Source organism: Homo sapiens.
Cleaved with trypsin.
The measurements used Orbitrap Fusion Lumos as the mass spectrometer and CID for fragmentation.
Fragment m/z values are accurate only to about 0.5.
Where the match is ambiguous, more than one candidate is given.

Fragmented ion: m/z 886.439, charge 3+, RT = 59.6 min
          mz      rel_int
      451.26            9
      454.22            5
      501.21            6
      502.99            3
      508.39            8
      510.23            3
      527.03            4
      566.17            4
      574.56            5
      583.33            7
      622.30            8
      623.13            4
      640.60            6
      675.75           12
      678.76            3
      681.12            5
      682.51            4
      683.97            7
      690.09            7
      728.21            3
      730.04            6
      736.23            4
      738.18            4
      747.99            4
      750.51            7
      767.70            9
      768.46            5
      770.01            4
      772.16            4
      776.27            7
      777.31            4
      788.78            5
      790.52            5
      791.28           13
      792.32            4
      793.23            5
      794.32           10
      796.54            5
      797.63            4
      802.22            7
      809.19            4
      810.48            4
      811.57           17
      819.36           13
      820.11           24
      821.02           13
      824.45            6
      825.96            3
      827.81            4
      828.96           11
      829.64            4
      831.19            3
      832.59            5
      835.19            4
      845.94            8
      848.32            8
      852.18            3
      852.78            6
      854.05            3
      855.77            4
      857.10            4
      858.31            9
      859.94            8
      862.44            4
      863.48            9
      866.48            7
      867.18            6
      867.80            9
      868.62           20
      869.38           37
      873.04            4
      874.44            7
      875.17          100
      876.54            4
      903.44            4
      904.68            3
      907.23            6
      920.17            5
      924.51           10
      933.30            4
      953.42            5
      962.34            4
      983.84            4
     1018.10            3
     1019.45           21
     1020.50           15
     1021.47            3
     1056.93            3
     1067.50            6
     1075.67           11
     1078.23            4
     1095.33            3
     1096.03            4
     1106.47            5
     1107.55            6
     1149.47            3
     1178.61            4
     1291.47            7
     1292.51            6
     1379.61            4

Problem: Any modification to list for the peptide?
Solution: Affirmative: a TMTpro tag on the N-terminus and a TMTpro tag on K22.

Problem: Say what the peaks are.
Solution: 451.26 (y1); 508.39 (y2); 622.30 (y3); 791.28 (a6); 819.36 (b6); 820.11 (y14^2); 869.38 (y15^2); 1019.45 (b8); 1020.50 (b8 M+1); 1075.67 (b20^2); 1106.47 (b9)

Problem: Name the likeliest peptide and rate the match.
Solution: [TMTpro]-GPSGTDTVSGQSNSGNNGNNGK[TMTpro]
Assignment confidence: confident

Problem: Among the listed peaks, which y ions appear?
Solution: y1, y2, y3, y14 and y15.

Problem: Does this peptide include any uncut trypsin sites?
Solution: Zero missed sites.

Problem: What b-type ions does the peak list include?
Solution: b6, b8, b9 and b20.

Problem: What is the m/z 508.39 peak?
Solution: mz=508.39; ion=y2; description=the last 2 residues (GK), charge 1+